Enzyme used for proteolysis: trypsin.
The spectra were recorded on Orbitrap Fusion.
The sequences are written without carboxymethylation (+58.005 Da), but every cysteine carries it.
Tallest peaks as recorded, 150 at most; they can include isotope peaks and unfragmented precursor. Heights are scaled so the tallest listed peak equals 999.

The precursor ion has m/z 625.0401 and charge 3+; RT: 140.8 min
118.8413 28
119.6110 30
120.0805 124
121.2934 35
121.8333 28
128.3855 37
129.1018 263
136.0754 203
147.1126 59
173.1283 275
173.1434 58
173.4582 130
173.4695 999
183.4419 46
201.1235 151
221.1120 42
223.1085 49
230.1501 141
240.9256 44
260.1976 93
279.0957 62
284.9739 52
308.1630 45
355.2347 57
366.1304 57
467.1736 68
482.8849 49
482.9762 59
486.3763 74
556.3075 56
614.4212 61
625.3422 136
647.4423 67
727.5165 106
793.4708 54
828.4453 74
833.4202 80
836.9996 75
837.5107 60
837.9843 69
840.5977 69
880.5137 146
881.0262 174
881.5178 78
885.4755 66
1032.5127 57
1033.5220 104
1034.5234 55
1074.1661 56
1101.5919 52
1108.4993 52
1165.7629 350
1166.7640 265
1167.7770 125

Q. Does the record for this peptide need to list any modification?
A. None.

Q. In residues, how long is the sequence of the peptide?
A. 16 residues long.

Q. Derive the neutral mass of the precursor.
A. Result 1872.098 Da; calc: (m/z − 1.00728) × 3.

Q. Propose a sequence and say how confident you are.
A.
1. LSYDTKPEVILQLLLK (99%)

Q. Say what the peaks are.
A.
- y1, 147.1126
- y2, 260.1976
- y5, 614.4212
- y6, 727.5165
- y7, 840.5977
- y10, 1165.7629
- y14++, 836.9996
- y15++, 880.5137
- b2, 201.1235
- b9, 1033.5220
- y1-H2O, 129.1018
- a2, 173.1283
- int. ILQ, 355.2347
- int. SYD, 366.1304
- Y immonium, 136.0754
- b9 M+1, 1034.5234
- y10 M+1, 1166.7640
- y10 M+2, 1167.7770

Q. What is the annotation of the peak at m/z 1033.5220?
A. The peak at m/z 1033.5220 belongs to b9, i.e. the first 9 residues (LSYDTKPEV), charge 1+.

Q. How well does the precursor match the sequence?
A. +0.7 ppm, based on a calculated m/z of 625.0397.